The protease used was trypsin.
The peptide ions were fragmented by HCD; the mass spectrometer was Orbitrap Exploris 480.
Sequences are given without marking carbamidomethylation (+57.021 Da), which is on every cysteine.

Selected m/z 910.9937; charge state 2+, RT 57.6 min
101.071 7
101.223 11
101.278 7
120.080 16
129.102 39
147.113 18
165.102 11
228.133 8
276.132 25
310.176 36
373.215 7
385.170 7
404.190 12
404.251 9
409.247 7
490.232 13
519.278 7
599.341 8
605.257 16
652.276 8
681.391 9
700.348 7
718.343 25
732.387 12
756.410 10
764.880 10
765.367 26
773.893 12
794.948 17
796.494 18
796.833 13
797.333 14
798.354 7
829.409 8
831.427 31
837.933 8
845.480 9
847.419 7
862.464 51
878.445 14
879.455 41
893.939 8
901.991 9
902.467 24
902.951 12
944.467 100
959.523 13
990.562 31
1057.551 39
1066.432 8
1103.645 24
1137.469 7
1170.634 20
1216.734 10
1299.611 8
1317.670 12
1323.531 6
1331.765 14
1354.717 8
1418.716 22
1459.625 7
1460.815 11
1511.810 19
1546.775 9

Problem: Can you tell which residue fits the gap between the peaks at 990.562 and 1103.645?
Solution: Peak-to-peak difference 113.083; matches leucine or isoleucine (L/I), residue mass 113.084.

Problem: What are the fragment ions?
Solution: 147.11 -> y1, 310.18 -> y2, 409.25 -> y3, 862.46 -> y7, 990.56 -> y8, 1103.65 -> y9, 1216.73 -> y10, 1331.77 -> y11, 794.95 -> y13^2, 845.48 -> y14^2, 490.23 -> b4, 605.26 -> b5, 718.34 -> b6, 831.43 -> b7, 959.52 -> b8, 1511.81 -> b13, 756.41 -> b13^2, 837.93 -> b14^2, 129.10 -> y1-H2O, 901.99 -> parent-H2O^2

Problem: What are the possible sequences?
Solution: MTKEDIIKPENLVYK
Estimated probability: 99%
Probable co-eluting peptide: FQQTM[Oxidation]ILPDNVDKEK, 2+, precursor 911.45. Ions: 276.13 -> b2, 404.19 -> b3, 404.25 -> y3, 519.28 -> y4, 652.28 -> b5, 732.39 -> y6, 847.42 -> y7, 878.45 -> b7, 944.47 -> y8, 1057.55 -> y9, 1170.63 -> y10, 1317.67 -> y11, 1418.72 -> y12, 1546.78 -> y13